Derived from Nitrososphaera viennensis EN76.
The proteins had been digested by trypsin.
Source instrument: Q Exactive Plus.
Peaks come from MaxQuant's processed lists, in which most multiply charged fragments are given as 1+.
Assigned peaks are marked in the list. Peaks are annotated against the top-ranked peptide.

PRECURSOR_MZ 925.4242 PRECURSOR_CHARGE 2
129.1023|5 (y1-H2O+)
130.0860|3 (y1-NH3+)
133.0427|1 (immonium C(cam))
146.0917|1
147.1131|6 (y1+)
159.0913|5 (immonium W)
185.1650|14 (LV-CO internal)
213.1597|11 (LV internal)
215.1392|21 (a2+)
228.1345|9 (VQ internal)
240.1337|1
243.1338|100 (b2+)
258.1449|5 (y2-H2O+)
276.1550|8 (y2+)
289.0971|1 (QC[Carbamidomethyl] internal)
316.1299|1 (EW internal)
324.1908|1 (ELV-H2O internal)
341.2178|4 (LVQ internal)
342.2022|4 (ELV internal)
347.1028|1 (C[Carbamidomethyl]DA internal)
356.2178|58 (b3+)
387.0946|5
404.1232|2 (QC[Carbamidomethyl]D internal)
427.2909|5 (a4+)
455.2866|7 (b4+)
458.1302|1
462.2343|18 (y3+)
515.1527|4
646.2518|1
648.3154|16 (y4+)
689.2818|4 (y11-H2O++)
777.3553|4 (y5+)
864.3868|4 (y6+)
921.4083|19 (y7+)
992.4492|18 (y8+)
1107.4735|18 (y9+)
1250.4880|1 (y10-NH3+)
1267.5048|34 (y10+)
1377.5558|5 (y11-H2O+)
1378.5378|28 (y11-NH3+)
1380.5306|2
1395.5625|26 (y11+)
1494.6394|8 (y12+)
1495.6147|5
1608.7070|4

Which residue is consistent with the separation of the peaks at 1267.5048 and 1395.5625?
The two peaks differ by 128.0577; this matches glutamine (Q), residue mass 128.0586.

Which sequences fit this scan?
IELVQC[Carbamidomethyl]DAGSEWWEK
Match probability: 0.99
Other possibilities: none